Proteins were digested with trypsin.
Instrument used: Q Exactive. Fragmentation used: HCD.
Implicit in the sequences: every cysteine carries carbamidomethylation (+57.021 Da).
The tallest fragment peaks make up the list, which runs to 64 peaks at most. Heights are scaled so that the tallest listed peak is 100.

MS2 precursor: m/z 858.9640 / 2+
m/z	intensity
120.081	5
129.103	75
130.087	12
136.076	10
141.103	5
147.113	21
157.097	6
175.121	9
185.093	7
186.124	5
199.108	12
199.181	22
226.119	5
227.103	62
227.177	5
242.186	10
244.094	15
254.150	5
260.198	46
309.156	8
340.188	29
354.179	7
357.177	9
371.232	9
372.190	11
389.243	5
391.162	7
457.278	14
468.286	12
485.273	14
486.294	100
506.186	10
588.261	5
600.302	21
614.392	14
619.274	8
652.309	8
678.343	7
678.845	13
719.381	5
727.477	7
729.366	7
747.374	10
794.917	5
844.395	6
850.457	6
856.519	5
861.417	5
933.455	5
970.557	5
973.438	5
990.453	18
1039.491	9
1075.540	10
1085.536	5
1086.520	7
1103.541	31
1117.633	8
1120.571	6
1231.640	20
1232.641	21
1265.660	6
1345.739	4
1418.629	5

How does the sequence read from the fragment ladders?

Given a precursor m/z of 858.9640 and a charge of 2+, the neutral mass equals 1715.913 Da.

y ladder as read from the C-terminus, with water plus a proton (19.018) as the base:
y1 147.113: +128.095 = K
y2 260.198: +113.085 = L/I
y3 389.243: +129.045 = E
y4 486.294: +97.051 = P
y5 614.392: +128.098 = K
y6 727.477: +113.085 = L/I
y7 856.519: +129.042 = E
y8 970.557: +114.038 = N
y9 1117.633: +147.076 = F
y10 1232.641: +115.008 = D
y11 1345.739: +113.098 = L/I
What is left from the last y ion to MH+: 371.18 = residues not identified by this step

b series, read from the N-terminus, beginning at a proton (1.007):
b2 186.124: +185.117 = perhaps G + K (order unknown)
b 372.190: +186.066 = perhaps W, or A + D, or E + G (order unknown)
b 485.273: +113.083 = L/I
b 600.302: +115.029 = D
b 747.374: +147.072 = F
b 861.417: +114.043 = N
b 990.453: +129.036 = E
b 1103.541: +113.088 = L/I
b 1231.640: +128.099 = K

What the steps support is {185.117}{186.066}LDFNELKPELK; they leave the rest open. L stands for leucine or isoleucine, which have the same mass.

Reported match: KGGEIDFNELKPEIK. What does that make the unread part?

Gap 185.117 -> KG (185.116)
Gap 186.066 -> GE (186.064)
The peptide's calculated mass is 1715.909 Da.

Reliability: very strong, 99%
Peak assignments: 120.08 -> F immonium; 129.10 -> y1-H2O+; 130.09 -> y1-NH3+; 147.11 -> y1+; 186.12 -> b2+; 199.11 -> internal PE-CO; 226.12 -> b3-NH3+; 227.10 -> internal PE; 242.19 -> y2-H2O+; 244.09 -> internal NE; 260.20 -> y2+; 340.19 -> internal PEI; 354.18 -> b4-H2O+; 357.18 -> internal NEL; 371.23 -> y3-H2O+; 372.19 -> b4+; 389.24 -> y3+; 391.16 -> internal FNE; 457.28 -> a5+; 468.29 -> y4-H2O+; 485.27 -> b5+; 486.29 -> y4+; 506.19 -> internal DFNE; 600.30 -> b6+; 614.39 -> y5+; 727.48 -> y6+; 729.37 -> b13++; 747.37 -> b7+; 794.92 -> y14++; 844.40 -> b8-NH3+; 850.46 -> parent-NH3++; 856.52 -> y7+; 861.42 -> b8+; 970.56 -> y8+; 973.44 -> b9-NH3+; 990.45 -> b9+; 1075.54 -> a10+; 1085.54 -> b10-H2O+; 1086.52 -> b10-NH3+; 1103.54 -> b10+; 1117.63 -> y9+; 1231.64 -> b11+; 1232.64 -> y10+; 1345.74 -> y11+